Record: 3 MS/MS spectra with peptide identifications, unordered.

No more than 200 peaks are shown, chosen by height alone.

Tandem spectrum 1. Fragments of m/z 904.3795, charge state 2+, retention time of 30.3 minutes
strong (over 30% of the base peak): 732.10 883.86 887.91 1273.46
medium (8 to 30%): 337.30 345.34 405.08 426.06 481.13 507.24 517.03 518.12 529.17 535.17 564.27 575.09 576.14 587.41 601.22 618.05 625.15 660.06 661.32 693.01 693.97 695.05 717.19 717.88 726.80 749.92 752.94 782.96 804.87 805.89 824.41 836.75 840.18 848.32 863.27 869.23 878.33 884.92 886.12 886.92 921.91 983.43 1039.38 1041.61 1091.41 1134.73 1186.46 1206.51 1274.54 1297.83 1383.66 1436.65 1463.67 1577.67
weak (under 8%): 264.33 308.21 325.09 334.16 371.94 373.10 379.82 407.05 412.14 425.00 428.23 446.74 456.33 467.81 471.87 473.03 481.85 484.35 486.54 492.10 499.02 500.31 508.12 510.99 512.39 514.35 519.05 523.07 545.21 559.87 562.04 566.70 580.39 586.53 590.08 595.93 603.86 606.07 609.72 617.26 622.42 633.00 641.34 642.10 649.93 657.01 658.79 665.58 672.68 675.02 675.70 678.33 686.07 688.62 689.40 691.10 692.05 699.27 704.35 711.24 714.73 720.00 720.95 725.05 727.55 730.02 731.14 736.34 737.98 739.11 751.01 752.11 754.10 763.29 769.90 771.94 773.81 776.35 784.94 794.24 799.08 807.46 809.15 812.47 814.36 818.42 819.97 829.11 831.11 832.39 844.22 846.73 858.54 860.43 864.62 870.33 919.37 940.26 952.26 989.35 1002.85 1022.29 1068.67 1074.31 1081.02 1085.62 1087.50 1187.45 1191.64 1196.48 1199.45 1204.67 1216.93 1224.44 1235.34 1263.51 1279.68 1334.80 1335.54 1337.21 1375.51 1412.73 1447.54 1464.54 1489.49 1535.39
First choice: SGQVYSFGC[+47.9847]NDEGALGR
How sure: 85%
Alternatives: -
Species: Homo sapiens
Annotated peaks: 345.34: y3 +LGR | 717.19: y7 | 1039.38: y10 +GC[+47.9847]N | 1186.46: y11 +F | 1273.46: y12 +S | 1436.65: y13 +Y | 535.17: b5 | 622.42: b6 +S | 1091.41: b10 | 1206.51: b11 +D | 1335.54: b12 +E | 1463.67: b14 +GA | 518.12: b5-NH3 | 1375.51: b13-NH3 | 507.24: a5 | 519.05: b5-NH3+i | 1187.45: y11+i | 1274.54: y12+i | 1464.54: b14+i

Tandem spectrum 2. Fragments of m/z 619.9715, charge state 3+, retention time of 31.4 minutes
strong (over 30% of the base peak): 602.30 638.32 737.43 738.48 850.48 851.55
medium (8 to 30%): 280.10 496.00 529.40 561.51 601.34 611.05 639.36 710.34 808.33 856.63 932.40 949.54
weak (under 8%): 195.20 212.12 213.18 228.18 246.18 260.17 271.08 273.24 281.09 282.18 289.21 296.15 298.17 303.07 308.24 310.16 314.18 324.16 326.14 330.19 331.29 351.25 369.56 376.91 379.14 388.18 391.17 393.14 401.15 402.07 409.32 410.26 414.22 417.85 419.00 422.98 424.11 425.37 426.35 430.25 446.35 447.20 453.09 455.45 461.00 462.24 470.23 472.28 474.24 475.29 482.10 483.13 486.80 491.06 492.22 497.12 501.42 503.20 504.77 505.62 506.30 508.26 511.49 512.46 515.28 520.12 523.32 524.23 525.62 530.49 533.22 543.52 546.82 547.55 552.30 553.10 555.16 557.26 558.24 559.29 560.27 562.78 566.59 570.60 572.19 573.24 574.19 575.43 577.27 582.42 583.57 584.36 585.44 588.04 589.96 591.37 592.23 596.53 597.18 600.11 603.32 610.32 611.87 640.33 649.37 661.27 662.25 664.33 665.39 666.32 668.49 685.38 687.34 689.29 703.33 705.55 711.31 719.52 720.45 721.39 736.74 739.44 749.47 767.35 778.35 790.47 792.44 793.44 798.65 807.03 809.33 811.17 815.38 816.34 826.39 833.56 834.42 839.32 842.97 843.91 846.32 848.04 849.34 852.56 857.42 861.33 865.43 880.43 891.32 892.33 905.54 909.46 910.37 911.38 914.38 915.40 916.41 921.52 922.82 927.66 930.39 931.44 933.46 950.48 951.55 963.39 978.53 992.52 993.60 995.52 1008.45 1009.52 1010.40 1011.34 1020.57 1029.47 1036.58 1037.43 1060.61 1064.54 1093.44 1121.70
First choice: C[+57.0215]KEN[+0.9840]GAFTVLVDNYVK
How sure: 95%
Alternatives: -
Species: Homo sapiens
Annotated peaks: 246.18: y2 +VK | 409.32: y3 +Y | 523.32: y4 +N | 638.32: y5 +D | 737.43: y6 +V | 850.48: y7 +L | 949.54: y8 +V | 289.21: b2 +C[+57.0215]K | 533.22: b4 +EN[+0.9840] | 661.27: b6 +GA | 808.33: b7 +F | 909.46: b8 +T | 1008.45: b9 +V | 561.51: b10(2+) +L | 611.05: b11(2+) +V | 856.63: b15(2+) | 496.00: b9-H2O(2+) | 524.23: y4+i | 639.36: y5+i | 662.25: b6+i | 738.48: y6+i | 809.33: b7+i | 851.55: y7+i | 950.48: y8+i | 1009.52: b9+i

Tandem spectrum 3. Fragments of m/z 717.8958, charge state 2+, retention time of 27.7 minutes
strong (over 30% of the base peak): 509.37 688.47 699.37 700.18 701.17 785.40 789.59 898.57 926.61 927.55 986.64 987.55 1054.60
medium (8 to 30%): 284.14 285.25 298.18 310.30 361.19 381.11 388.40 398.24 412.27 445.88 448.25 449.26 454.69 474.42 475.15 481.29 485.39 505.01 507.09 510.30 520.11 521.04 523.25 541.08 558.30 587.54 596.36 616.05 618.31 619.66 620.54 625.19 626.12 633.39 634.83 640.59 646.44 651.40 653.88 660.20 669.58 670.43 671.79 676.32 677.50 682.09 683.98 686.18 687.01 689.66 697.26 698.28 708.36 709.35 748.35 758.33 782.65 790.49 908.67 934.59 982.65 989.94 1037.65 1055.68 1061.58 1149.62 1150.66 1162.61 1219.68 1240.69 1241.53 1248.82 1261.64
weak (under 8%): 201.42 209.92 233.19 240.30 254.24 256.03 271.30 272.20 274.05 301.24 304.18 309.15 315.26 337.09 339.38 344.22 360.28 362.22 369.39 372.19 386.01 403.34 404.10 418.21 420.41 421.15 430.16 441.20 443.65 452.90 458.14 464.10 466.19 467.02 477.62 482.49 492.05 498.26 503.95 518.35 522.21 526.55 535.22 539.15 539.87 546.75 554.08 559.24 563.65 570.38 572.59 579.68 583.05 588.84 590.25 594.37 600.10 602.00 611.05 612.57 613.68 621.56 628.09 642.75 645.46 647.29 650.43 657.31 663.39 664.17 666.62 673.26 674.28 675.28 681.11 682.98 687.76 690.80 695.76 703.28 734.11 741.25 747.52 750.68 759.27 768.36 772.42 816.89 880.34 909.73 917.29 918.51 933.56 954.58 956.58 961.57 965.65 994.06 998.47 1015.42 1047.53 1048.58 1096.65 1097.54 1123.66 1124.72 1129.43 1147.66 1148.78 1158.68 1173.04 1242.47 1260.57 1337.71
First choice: PPWQHTTLSVLR
How sure: 99%
Alternatives: -
Species: Homo sapiens; Termini: one end was not made by the enzyme
Annotated peaks: 474.42: y4 | 587.54: y5 +L | 688.47: y6 +T | 789.59: y7 +T | 926.61: y8 +H | 1054.60: y9 +Q | 1240.69: y10 +W | 1337.71: y11 +P | 669.58: y11(2+) | 381.11: b3 +PPW | 509.37: b4 +Q | 646.44: b5 +H | 747.52: b6 +T | 961.57: b8 +TL | 1147.66: b10 +SV | 1037.65: y9-NH3 | 618.31: a5 | 481.29: a4 or b8(2+) | 647.29: b5+i | 689.66: y6+i | 790.49: y7+i | 927.55: y8+i | 1055.68: y9+i | 1241.53: y10+i

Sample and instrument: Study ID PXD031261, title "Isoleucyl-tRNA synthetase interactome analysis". Biological source: Homo sapiens. The study maps the interactome of isoleucyl-tRNA synthetase (IARS1/IleRS) to see how it associates with the multi-synthetase complex and other proteins. Flag-tagged wild-type IleRS, a C-terminal-deleted IleRS and the UNE-I domain alone were expressed in HEK293T cells and affinity-purified for mass spectrometry. Enzyme: trypsin. Data were collected with CID fragmentation on Orbitrap Fusion Lumos. Fragment tolerance: 0.5 m/z.